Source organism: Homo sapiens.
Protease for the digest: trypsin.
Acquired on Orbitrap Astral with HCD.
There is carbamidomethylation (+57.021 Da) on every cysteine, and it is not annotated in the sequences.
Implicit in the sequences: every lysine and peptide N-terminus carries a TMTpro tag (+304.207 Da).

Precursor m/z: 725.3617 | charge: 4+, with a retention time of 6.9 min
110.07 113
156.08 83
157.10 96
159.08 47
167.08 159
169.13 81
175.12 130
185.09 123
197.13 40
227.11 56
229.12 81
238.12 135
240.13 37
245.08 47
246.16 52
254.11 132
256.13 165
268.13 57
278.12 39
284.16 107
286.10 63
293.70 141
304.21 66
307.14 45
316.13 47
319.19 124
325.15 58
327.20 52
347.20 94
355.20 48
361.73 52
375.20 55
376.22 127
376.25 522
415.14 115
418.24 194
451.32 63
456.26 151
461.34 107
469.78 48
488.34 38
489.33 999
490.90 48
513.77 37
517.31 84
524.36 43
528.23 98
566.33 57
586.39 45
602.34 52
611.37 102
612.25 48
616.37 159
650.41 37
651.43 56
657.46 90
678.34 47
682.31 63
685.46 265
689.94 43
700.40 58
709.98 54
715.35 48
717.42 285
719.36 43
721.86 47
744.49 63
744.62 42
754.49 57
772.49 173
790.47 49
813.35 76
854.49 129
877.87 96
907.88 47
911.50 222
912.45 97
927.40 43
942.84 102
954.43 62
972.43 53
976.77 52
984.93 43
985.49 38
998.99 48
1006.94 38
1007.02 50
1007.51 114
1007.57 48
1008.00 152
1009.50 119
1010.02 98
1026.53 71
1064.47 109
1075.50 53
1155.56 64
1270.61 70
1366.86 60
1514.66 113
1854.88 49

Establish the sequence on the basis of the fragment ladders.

Precursor m/z 725.3617, charge 4+, neutral mass 2897.418 Da.

y series read C-terminus first; origin at water plus a proton (19.018):
y1 175.12: +156.10 = R
y2 246.16: +71.04 = A
y3 347.20: +101.04 = T
y4 418.24: +71.04 = A
y5 517.31: +99.07 = V
y6 616.37: +99.06 = V
y7 717.42: +101.05 = T
y8 854.49: +137.07 = H
y9 911.50: +57.01 = G
y10 1026.53: +115.03 = D
y11 1155.56: +129.03 = E
y(n) 1514.66: +359.10 = residues not identified by this step
From: last y ion; to: whole peptide (MH+); difference: 1383.76 = residues not identified by this step

Reading from the N-terminal end, the b series starts at a proton (1.007):
b1 376.25: +375.24 = A with the terminal +304.21
b2 489.33: +113.08 = L/I
b3 586.39: +97.06 = P
b4 685.46: +99.07 = V
b5 772.49: +87.03 = S

Between the cleavages of b 772.49 and y 1514.66, by the precursor mass: 612.28 = residues not identified by this step

Partial sequence: ALPVS<612.28><359.10>EDGHTVVATAR. Read L as L or I.

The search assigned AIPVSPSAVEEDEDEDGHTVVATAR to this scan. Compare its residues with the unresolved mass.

612.28 = PSAVEE (calculated 612.276)
359.10 = DED (calculated 359.096)
Its calculated mass is 2897.422 Da, and the precursor gives 2897.418.

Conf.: near certain
Ion assignments: 110.07 (imm(H)), 157.10 (int(SP-CO)), 159.08 (int(SA)), 167.08 (int(SP-H2O)), 169.13 (int(PV-CO)), 175.12 (y1), 185.09 (int(SP)), 197.13 (int(PV)), 229.12 (int(VE)), 238.12 (int(PSA-H2O)), 245.08 (int(ED)), 246.16 (y2), 256.13 (int(PSA)), 284.16 (int(PVS)), 347.20 (y3), 355.20 (int(PSAV)), 376.25 (b1), 418.24 (y4), 456.26 (y9++), 461.34 (a2), 489.33 (b2), 513.77 (y10++), 517.31 (y5), 586.39 (b3), 616.37 (y6), 657.46 (a4), 685.46 (b4), 700.40 (y7-NH3), 717.42 (y7), 744.49 (a5), 754.49 (b5-H2O), 772.49 (b5), 813.35 (y15-H2O++), 854.49 (y8), 877.87 (y16-H2O++), 911.50 (y9), 927.40 (y17-H2O++), 1006.94 (y19-NH3++), 1009.50 (y10-NH3), 1026.53 (y10), 1155.56 (y11), 1270.61 (y12), 1514.66 (y14), 1854.88 (b15-H2O)